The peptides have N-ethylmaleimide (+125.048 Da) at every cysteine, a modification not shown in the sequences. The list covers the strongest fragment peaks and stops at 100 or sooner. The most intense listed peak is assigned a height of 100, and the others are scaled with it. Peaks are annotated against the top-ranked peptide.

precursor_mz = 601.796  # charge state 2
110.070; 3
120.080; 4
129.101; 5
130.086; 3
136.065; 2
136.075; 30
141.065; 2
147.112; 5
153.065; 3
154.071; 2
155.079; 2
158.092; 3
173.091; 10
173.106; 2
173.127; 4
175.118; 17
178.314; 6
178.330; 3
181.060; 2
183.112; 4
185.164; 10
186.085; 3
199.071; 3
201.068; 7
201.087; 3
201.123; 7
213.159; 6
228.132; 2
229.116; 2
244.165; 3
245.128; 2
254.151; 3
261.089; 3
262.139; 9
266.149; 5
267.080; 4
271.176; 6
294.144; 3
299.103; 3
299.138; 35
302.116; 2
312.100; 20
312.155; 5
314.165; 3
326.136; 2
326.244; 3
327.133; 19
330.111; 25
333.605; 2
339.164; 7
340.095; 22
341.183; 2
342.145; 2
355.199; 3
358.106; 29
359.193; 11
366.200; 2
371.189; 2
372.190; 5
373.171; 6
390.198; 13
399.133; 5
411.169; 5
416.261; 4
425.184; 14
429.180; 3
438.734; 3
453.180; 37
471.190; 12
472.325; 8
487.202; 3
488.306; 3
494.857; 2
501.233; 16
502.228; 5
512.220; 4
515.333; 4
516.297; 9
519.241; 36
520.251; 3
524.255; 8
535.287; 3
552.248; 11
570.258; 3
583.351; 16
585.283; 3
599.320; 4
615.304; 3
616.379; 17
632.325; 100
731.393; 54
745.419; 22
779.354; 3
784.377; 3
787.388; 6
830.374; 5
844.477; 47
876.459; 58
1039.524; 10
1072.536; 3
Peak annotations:
175.118	y1+
416.261	y3+
515.333	y4+
616.379	y5+
745.419	y6+
876.459	y7+
438.734	y7++
1039.524	y8+
327.133	b2+
158.092	y1-NH3+
299.138	a2+
136.075	imm. Y
Likeliest peptide: YYMETVLQR, probability 0.98
Modifications: none
Chemical formula: C54H83N13O16S
Calculated monoisotopic mass: 1201.5801 Da
Bond coverage: 7 of 8
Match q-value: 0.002
Residues the ladder does not order: L7-Q8
Another precursor seems to contribute: ECLVIEQDK (2+, m/z 601.29): y1+ 147.112, y2+ 262.139, b2+ 358.106, y3+ 390.198, b3+ 471.190, y4+ 519.241, b4+ 570.258, y5+ 632.325, y6+ 731.393, y7+ 844.477, y8+ 1072.536

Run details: The study's record names Yarrowia lipolytica and Rhodotorula toruloides. Experimental condition: strain: IFO0880; material: cells; method: label-free data-dependent acquisition, Orbitrap Fusion Lumos. enzyme=trypsin. Fragmentation mode: HCD.